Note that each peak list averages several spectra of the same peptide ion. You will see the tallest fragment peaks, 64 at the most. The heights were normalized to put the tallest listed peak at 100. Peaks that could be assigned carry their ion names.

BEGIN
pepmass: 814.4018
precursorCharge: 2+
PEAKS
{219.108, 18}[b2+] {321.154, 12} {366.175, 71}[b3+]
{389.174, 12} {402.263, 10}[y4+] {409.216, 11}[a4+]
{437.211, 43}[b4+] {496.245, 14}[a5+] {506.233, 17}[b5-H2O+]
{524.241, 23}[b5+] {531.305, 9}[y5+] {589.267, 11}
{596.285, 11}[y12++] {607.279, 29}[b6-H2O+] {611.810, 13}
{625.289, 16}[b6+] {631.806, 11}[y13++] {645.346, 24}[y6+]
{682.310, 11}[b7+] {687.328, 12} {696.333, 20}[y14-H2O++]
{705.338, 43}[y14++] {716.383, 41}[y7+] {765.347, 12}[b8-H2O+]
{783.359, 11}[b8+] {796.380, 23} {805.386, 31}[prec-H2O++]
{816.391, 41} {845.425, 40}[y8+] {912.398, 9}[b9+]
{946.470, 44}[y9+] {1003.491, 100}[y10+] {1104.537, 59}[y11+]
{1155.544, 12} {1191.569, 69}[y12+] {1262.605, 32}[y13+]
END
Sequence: AFFASTGTEANEAAIK
Confidence: near certain
PTMs: none
Matched intensity: 86%
Bond coverage: 11 of 15

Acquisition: The material is from Zea mays. The experiment used CID for fragmentation.